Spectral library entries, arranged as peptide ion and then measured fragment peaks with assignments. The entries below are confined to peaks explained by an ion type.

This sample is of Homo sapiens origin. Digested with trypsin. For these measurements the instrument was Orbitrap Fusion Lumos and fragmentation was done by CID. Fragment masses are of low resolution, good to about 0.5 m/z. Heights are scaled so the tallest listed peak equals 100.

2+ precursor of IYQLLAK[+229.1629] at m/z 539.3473
277.11 (2%) <b2>
376.22 (67%) <y1>
401.27 (15%) <y5++>
405.19 (14%) <b3>
406.16 (3%) <b3 13C>
447.30 (100%) <y2>
448.24 (13%) <y2 13C>
518.24 (18%) <b4>
519.25 (4%) <b4 13C>
530.44 (18%) <precursor-H2O++>
560.39 (29%) <y3>
561.32 (6%) <y3 13C>
603.37 (8%) <a5>
614.33 (4%) <b5-NH3>
615.24 (1%) <b5-NH3 13C>
631.34 (75%) <b5>
632.35 (15%) <b5 13C>
673.45 (11%) <y4>
674.33 (5%) <y4 13C>
685.33 (4%) <b6-NH3>
686.42 (1%) <b6-NH3 13C>
702.41 (48%) <b6>
703.39 (15%) <b6 13C>
801.45 (4%) <y5>
802.46 (1%) <y5 13C>
Estimated confidence: confident